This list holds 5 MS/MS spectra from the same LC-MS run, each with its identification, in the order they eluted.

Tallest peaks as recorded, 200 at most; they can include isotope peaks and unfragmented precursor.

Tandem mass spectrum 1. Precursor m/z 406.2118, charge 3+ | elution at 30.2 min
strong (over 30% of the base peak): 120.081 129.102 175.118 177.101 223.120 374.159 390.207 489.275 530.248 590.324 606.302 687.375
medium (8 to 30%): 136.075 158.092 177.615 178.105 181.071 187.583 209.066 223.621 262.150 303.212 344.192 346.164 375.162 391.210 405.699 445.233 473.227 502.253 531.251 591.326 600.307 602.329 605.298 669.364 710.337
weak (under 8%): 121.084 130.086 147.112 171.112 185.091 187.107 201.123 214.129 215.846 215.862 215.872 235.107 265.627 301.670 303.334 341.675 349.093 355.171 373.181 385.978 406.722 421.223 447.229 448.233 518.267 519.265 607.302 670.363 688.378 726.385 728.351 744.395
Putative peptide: RGC[+57.0215]VGPTVQSR 0.99
Protein: Hemicentin-1 (HMCN1, A0A2B4SKM3); Protein's organism: Stylophora pistillata
Peak annotations:
mz,ion
158.092,y1-NH3
175.118,y1
187.583,b3^2
201.123,internal TV
214.129,b2
262.150,y2
265.627,b5^2
344.192,y6^2
346.164,a3
373.181,y3-NH3
374.159,b3
375.162,b3 13C
390.207,y3
391.210,y3 13C
445.233,a4
473.227,b4
489.275,y4
502.253,y9^2
530.248,b5
531.251,b5 13C
590.324,y5
591.326,y5 13C
669.364,y6-H2O
670.363,y6-H2O 13C
687.375,y6
688.378,y6 13C
710.337,b7-H2O
726.385,y7-H2O
728.351,b7
744.395,y7

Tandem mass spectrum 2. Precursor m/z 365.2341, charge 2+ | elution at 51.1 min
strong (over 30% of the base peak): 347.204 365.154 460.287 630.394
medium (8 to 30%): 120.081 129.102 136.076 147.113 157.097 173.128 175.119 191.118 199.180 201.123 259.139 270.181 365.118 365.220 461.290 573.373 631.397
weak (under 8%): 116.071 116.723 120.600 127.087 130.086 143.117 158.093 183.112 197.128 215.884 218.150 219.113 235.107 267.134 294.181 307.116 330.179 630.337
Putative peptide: VGILATR 0.95
Protein: Putative G-protein coupled receptor 125 (Gpr125, A0A2B4SEU7); Protein's organism: Stylophora pistillata
Peak annotations:
mz,ion
129.102,a2
157.097,b2
158.093,y1-NH3
175.119,y1
259.139,y2-NH3
270.181,b3
330.179,y3-NH3
347.204,y3
460.287,y4
461.290,y4 13C
573.373,y5
630.394,y6
631.397,y6 13C

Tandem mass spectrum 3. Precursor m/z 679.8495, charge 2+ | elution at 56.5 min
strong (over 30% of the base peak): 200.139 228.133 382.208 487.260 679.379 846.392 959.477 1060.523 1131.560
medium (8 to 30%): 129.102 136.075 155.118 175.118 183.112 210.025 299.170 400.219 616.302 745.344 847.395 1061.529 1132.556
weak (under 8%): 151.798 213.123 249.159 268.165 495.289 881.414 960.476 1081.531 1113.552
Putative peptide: NIATITEEPASGR 0.99
Protein: Vitellogenin (AWC38_SpisGene2954, A0A2B4SSW5); Protein's organism: Stylophora pistillata
Peak annotations:
mz,ion
175.118,y1
200.139,a2
228.133,b2
299.170,b3
382.208,b4-H2O
400.219,b4
487.260,y5
495.289,b5-H2O
616.302,y6
745.344,y7
846.392,y8
847.395,y8 13C
959.477,y9
960.476,y9 13C
1060.523,y10
1061.529,y10 13C
1113.552,y11-H2O
1131.560,y11
1132.556,y11 13C

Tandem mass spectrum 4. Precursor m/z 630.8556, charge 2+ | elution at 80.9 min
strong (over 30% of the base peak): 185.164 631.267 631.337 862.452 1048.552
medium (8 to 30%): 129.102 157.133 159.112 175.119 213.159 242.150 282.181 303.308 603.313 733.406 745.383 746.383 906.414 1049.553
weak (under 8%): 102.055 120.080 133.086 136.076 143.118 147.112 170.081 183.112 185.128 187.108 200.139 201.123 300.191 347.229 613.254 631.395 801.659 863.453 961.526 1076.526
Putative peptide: VISVEGESLTVK 0.99
Protein: Stabilin-2 (STAB2, A0A2B4S9A7); Protein's organism: Stylophora pistillata
Peak annotations:
mz,ion
102.055,immonium E
129.102,y1-H2O
147.112,y1
159.112,internal SV-CO
183.112,internal IS-H2O
185.164,a2
187.108,internal SV
201.123,internal IS
213.159,b2
282.181,b3-H2O
300.191,b3
347.229,y3
733.406,y7
862.452,y8
863.453,y8 13C
961.526,y9
1048.552,y10
1049.553,y10 13C

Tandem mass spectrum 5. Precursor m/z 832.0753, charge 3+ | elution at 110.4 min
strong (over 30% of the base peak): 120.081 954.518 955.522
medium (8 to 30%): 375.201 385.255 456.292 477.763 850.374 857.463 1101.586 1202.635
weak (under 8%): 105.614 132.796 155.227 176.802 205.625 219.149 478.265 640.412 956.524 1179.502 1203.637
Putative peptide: FVQAADM[+15.9949]AVDDITFPGC[+57.0215]ALAPIR 0.90
Protein: MAM and LDL-receptor class A domain-containing protein 1 (MALRD1, A0A2B4S394); Protein's organism: Stylophora pistillata
Peak annotations:
mz,ion
120.081,immonium F
219.149,a2
375.201,b3
385.255,y3
456.292,y4
477.763,y9^2
478.265,y9^2 13C
640.412,y6
850.374,b8
857.463,y8
954.518,y9
955.522,y9 13C
956.524,y9 13C2
1101.586,y10
1179.502,b11
1202.635,y11
1203.637,y11 13C

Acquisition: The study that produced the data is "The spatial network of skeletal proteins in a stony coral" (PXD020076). Organism(s): Stylophora pistillata. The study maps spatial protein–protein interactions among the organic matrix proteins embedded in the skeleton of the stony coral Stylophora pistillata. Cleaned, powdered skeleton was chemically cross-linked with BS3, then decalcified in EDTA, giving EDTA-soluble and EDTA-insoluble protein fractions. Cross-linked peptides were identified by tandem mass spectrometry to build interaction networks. Experimental condition: material: skeleton (cleaned skeletal powder); treatment: BS3 cross-linking; extract: EDTA-soluble skeletal organic matrix. Peptides were produced with trypsin as the protease. Mass spectrometer: Q Exactive HF.